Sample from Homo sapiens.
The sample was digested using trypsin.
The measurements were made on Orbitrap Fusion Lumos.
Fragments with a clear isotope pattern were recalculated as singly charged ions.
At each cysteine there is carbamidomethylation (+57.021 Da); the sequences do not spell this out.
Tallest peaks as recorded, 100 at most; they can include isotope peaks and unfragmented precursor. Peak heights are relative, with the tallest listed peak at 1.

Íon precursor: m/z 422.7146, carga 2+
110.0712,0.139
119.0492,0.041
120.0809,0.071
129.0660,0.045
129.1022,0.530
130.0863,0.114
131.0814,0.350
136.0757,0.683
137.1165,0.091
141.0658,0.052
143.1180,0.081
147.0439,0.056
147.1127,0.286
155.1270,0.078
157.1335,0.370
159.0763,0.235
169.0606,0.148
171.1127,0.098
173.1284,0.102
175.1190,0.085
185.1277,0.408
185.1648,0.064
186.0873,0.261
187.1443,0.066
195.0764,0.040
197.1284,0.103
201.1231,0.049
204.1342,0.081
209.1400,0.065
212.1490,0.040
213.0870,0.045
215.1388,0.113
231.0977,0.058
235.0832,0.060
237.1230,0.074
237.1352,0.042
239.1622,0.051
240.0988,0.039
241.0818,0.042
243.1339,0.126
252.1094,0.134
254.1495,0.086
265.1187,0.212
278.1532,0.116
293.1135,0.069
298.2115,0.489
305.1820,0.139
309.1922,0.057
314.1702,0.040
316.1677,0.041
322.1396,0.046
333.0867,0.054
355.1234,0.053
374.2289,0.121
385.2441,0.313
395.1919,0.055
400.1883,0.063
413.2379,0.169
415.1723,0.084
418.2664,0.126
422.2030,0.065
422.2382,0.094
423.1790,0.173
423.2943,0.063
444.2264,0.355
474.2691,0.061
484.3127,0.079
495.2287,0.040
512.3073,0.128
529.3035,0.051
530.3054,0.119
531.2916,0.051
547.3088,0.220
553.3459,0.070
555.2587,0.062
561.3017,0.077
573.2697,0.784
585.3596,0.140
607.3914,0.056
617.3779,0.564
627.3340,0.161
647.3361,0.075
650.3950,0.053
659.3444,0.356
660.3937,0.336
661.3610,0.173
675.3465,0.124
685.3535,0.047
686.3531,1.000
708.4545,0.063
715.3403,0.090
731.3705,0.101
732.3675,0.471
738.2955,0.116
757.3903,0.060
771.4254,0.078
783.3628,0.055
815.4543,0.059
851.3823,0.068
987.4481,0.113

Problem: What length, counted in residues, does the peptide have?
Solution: It has 7 residues.

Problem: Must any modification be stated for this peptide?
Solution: The answer is yes: a heavy SILAC label on R7.

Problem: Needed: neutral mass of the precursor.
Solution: From (m/z − 1.00728) × 2 we get 843.415 Da.

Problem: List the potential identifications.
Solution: SALEQMR[+10.0083], 0.99

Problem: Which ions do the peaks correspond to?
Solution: a2 131.0814, b2-H2O 141.0658, b2 159.0763, y1 185.1277, b3-H2O 254.1495, internal ALE 314.1702, y2 316.1677, y3 444.2264, y4-H2O 555.2587, y4 573.2697, y5 686.3531, y6 757.3903

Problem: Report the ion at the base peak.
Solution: The peak at m/z 686.3531 belongs to y5, i.e. the last 5 residues (LEQMR), charge 1+.